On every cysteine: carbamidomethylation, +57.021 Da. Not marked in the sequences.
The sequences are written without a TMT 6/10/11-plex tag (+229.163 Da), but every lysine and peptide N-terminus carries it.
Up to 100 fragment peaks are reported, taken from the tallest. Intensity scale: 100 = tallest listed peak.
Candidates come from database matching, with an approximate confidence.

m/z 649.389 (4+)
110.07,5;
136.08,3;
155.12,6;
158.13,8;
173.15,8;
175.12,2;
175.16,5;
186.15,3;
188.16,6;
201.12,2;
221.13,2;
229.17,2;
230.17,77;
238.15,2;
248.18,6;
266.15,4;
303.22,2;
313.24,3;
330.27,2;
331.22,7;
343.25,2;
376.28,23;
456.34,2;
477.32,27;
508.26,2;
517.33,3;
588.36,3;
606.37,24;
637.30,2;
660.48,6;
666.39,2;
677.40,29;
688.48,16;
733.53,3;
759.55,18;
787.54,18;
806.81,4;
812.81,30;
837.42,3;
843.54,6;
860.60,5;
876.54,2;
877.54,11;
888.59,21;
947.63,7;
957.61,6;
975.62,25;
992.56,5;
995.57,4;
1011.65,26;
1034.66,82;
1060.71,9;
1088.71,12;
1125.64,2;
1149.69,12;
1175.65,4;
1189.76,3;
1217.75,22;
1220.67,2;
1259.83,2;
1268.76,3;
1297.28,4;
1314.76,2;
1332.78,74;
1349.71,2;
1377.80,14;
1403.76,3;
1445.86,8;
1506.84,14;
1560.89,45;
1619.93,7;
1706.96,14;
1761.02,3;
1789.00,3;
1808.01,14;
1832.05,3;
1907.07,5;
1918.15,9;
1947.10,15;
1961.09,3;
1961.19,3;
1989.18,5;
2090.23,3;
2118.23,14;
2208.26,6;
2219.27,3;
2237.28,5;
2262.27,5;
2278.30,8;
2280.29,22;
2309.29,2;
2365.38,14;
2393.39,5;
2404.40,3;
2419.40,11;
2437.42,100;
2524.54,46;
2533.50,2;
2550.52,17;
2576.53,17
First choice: TKVTSLEDIDKAETK (99%)
Mods: only the fixed ones | Molecular formula: C103[13C]16H204N22[15N]4O36 | Matched intensity: 58%
Fragment matches:
| m/z | ion |
|---|---|
| 201.12 | int. VT |
| 230.17 | tag ion |
| 303.22 | a1 |
| 331.22 | b1 |
| 376.28 | y1 |
| 477.32 | y2 |
| 588.36 | y3-H2O |
| 606.37 | y3 |
| 660.48 | a2 |
| 677.40 | y4 |
| 688.48 | b2 |
| 759.55 | a3 |
| 787.54 | b3 |
| 860.60 | a4 |
| 888.59 | b4 |
| 947.63 | a5 |
| 957.61 | b5-H2O |
| 975.62 | b5 |
| 1034.66 | y5 |
| 1060.71 | a6 |
| 1088.71 | b6 |
| 1149.69 | y6 |
| 1189.76 | a7 |
| 1217.75 | b7 |
| 1314.76 | b8-H2O |
| 1332.78 | b8 |
| 1377.80 | y8 |
| 1445.86 | b9 |
| 1506.84 | y9 |
| 1560.89 | b10 |
| 1619.93 | y10 |
| 1706.96 | y11 |
| 1808.01 | y12 |
| 1907.07 | y13 |
| 1918.15 | b11 |
| 1961.19 | a12 |
| 1989.18 | b12 |
| 2090.23 | a13 |
| 2118.23 | b13 |
| 2219.27 | b14 |

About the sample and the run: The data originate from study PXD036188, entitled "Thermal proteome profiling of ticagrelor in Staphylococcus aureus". Organism(s): Staphylococcus aureus. Sample conditions: tmt mix: ticagrelor doses and temperatures (2D thermal proteome profiling). Protease: trypsin. The peptides were measured on Q Exactive.